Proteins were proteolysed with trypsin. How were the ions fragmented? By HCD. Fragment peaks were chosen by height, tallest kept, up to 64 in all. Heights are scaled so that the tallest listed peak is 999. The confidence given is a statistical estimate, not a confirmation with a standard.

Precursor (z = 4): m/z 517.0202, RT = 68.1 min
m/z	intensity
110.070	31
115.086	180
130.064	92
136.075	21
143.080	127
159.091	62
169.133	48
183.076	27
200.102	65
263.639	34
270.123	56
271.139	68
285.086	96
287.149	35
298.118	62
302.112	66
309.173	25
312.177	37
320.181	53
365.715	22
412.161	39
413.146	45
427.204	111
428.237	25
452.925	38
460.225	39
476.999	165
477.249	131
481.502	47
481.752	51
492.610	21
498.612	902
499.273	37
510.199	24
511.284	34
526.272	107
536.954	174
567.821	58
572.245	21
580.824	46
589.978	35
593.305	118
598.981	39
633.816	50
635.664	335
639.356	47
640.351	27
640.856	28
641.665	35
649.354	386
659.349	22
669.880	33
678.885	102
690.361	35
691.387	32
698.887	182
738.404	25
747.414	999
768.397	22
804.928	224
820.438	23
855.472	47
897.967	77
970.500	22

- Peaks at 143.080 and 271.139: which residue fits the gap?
  Gap: 128.059 | Match: glutamine (Q) | Residue mass: 128.059

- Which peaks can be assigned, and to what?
  312.177 y2 +RH, 427.204 y3 +D, 526.272 y4 +V, 263.639 y4²⁺, 639.356 y5 +L, 320.181 y5²⁺, 768.397 y6 +E, 567.821 y9²⁺ +RPL, 649.354 y10²⁺ +Y, 698.887 y11²⁺ +V, 747.414 y12²⁺ +P, 498.612 y12³⁺, 804.928 y13²⁺ +D, 536.954 y13³⁺, 897.967 y14²⁺ +W, 598.981 y14³⁺, 641.665 y15³⁺ +Q, 481.502 y15⁴⁺, 143.080 b2 +AA, 271.139 b3 +Q, 572.245 b5 +WD, 640.351 y10-H2O²⁺, 738.404 y12-H2O²⁺, 115.086 a2, 200.102 int AQ, 302.112 int WD, 110.070 imm. H, 136.075 imm. Y, 159.091 imm. W, 481.752 y15⁴⁺+i, 640.856 y10-H2O²⁺+i

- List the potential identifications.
  AAQWDPVYRPLELVDRH
P(correct): 99%
Runners-up: none in contention